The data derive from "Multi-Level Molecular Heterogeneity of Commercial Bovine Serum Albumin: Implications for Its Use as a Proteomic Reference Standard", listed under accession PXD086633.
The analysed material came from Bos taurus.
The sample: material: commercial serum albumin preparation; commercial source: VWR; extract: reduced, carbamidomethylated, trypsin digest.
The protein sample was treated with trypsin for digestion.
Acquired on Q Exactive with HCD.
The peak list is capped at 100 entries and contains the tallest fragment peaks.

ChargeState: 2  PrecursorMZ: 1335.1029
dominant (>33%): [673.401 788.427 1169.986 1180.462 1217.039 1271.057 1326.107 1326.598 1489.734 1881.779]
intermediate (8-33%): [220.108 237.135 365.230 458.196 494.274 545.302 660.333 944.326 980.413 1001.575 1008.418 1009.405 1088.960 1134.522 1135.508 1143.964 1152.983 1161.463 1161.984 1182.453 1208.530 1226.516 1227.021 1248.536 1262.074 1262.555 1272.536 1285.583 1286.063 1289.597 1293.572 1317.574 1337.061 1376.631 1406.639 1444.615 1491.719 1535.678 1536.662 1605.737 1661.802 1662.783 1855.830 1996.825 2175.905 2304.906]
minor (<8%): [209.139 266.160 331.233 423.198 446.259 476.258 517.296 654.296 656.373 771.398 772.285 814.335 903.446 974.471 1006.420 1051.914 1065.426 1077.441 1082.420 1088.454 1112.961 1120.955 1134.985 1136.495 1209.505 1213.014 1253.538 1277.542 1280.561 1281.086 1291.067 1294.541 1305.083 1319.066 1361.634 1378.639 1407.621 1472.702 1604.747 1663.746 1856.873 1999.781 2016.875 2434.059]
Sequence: VHKEC[Carbamidomethyl]C[Carbamidomethyl]H[Carbamidomethyl]GDLLEC[Carbamidomethyl]ADDRADLAK [90%]
Calculated monoisotopic mass: 2668.1792 Da | Precursor error: +4.5 ppm | Intensity explained: 65% | Bond coverage: 19 of 21 | Species: Bos taurus | Observed mass: 2668.191 Da | Order not fixed by the main ion series: C13-A14, A21-K22
Fragment annotation: precursor-NH3(2+) = 1326.598, y(7) = 788.427, b(19)(2+) = 1169.986, y(6) = 673.401, b(9) = 1180.462, b(15) = 1881.779, precursor-H2O(2+) = 1326.107, y(13) = 1489.734, y(20)(2+) = 1217.039, b(2) = 237.135, y(10) = 1134.522, y(15) = 1661.802, b(16) = 1996.825, b(7) = 1008.418, y(19)(2+) = 1152.983, b(4) = 494.274, b(12) = 1535.678, b(20)(2+)+i = 1227.021, y(20)-NH3(2+) = 1208.530, y(21)(2+) = 1285.583, b(11) = 1406.639, b(3) = 365.230, y(18)(2+)+i = 1088.960, b(10) = 1293.572, y(12) = 1376.631, y(16) = 1855.830, b(19)-NH3(2+) = 1161.463, y(14)+i = 1605.737, y(18) = 2175.905, y(19)-H2O(2+) = 1143.964, a(7) = 980.413, b(20)(2+) = 1226.516, y(18)(2+) = 1088.454, y(14) = 1604.747, y(3) = 331.233, y(8) = 903.446, b(8) = 1065.426, y(5) = 517.296, internal HK = 266.160, a(2) = 209.139, y(7)-NH3 = 771.398, b(4)-H2O = 476.258, b(6) = 814.335, y(13)-NH3 = 1472.702, a(11) = 1378.639, b(20)-H2O = 2434.059, b(5) = 654.296, y(6)-NH3 = 656.373, y(4) = 446.259, b(21)-NH3(2+) = 1253.538